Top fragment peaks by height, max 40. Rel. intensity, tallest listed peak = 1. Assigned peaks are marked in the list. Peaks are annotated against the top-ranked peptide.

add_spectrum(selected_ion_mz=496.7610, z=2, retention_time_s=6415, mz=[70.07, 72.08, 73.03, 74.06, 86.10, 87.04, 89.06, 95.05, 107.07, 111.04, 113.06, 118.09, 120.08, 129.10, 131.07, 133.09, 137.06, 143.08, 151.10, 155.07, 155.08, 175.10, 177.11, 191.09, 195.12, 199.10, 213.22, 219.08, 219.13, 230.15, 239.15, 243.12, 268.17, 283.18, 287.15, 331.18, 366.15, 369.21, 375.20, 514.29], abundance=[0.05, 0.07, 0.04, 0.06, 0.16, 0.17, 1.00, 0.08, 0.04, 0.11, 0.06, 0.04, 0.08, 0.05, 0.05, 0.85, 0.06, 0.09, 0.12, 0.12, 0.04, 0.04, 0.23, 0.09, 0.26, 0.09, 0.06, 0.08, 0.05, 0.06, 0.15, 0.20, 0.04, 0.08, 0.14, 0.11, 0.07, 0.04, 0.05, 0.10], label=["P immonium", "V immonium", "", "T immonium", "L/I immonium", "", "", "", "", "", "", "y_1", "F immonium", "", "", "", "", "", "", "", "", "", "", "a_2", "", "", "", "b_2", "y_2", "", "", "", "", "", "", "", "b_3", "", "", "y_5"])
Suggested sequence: SMFLPPTTV [strong]
Explained intensity: 16%; Backbone bonds with an ion: 5 of 8; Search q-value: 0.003; Protein: Growth hormone-inducible transmembrane protein (GHITM, Q9H3K2); Protein's organism: Homo sapiens; Measured neutral mass: 991.507 Da; Order not shown by the fragments: S1-M2, P5-T7

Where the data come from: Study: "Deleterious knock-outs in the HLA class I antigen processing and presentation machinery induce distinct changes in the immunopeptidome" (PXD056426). Sample origin: Homo sapiens. Conditions of this sample: strain: HAP1; material: cultured cells; extract: HLA class I immunopeptides (W6/32 immunoprecipitation). No protease step here; the peptides were measured undigested. Peptides were fragmented with HCD and the spectra were recorded on Q Exactive HF.